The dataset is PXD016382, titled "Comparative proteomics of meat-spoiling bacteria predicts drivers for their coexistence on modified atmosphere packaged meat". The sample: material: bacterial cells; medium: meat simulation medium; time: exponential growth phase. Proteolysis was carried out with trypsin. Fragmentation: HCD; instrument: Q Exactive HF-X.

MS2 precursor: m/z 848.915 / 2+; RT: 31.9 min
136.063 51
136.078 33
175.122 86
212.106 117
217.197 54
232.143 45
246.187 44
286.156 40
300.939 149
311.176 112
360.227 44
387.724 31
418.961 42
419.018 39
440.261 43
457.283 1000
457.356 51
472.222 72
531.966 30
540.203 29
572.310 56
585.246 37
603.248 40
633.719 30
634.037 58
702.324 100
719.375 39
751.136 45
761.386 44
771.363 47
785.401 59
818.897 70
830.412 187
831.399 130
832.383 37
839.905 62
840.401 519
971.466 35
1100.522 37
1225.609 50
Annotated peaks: 175.122 is y1, 232.143 is y2, 1225.609 is y12, 286.156 is b2, 472.222 is b4, 1100.522 is b11, 839.905 is p-H2O++, 840.401 is p-NH3++
Match: REGEAFAPGANPMHGR (confidence 0.90)
Modified residues: none
Theoretical neutral mass: 1695.7900 Da
Cleavages seen: 5 of 15
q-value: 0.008
Measured neutral mass: 1695.815 Da
Residues the ladder does not order: R1-E2, G3-E4, A5-N11, P12-H14